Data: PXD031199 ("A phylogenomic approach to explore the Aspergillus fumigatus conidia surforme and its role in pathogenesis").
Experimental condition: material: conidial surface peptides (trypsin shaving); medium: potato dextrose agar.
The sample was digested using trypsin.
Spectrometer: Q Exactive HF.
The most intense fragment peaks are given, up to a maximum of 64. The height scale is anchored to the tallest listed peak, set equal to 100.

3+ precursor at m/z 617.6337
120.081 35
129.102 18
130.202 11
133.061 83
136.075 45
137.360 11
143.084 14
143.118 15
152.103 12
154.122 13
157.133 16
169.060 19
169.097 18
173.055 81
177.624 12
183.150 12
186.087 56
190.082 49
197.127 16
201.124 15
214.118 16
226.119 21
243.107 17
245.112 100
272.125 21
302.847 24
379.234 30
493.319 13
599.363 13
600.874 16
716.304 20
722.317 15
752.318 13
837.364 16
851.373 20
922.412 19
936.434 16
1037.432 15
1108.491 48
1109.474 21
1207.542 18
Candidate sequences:
- DGVDVEHVADAVNAGVLGN	0.99
PTMs: none
Formula: C77H123N23O30
Monoisotopic mass: 1849.8806 Da
Precursor mass error: -0.7 ppm
Explained intensity: 35%
Backbone bonds with an ion: 9 of 18
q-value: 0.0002
Protein match: Uncharacterized protein (AFUA_4G09310, Q4WPH8)
Position in protein: 197-215
Measured neutral mass: 1849.879 Da
Order not shown by the fragments: D1-G2, D4-H7, D10-A11, N13-L17
Annotated peaks:
- 133.061: y1
- 190.082: y2
- 173.055: b2
- 272.125: b3
- 752.318: b7
- 851.373: b8
- 922.412: b9
- 1108.491: b11
- 1207.542: b12
- 243.107: int. NAG